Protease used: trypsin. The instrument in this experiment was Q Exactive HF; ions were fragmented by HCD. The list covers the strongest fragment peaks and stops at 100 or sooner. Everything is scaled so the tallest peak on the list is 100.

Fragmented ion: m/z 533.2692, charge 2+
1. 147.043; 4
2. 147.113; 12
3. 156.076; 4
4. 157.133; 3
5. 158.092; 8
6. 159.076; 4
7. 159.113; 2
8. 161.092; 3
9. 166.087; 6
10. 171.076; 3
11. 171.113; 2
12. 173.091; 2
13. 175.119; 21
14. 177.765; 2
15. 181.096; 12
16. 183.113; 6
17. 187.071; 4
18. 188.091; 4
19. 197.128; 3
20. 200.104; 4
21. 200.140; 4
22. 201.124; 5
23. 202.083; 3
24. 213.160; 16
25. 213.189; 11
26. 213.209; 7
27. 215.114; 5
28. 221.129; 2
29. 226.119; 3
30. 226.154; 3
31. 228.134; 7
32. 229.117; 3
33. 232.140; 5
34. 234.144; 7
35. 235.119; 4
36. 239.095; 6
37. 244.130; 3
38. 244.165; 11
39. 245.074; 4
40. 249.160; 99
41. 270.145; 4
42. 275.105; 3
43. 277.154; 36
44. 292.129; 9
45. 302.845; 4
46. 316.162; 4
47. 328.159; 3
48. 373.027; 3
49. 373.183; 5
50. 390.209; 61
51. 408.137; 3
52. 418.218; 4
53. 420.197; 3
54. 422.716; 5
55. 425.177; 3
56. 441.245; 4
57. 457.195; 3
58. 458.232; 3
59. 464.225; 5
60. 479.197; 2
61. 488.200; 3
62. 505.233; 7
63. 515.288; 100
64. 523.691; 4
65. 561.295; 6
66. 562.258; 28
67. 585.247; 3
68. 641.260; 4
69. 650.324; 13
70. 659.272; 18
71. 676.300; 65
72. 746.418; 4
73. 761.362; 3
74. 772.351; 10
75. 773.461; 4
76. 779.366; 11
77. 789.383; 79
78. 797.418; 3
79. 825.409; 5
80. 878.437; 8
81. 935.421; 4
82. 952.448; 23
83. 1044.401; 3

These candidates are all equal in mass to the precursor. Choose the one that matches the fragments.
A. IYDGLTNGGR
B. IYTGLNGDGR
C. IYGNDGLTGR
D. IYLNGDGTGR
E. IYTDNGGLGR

IYLNGDGTGR, option D. Matched b and y fragment ions: 5 for A, 6 for B, 5 for C, 9 for D and 5 for E.

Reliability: confident
Identified fragments: 158.092 (y1-NH3), 159.076 (internal-GT), 175.119 (y1), 200.140 (internal-LN-CO), 215.114 (y2-NH3), 228.134 (internal-LN), 232.140 (y2), 249.160 (a2), 277.154 (b2), 316.162 (y3-NH3), 373.183 (y4-NH3), 390.209 (y4), 505.233 (y5), 562.258 (y6), 659.272 (y7-NH3), 676.300 (y7), 772.351 (y8-NH3), 789.383 (y8), 935.421 (y9-NH3), 952.448 (y9)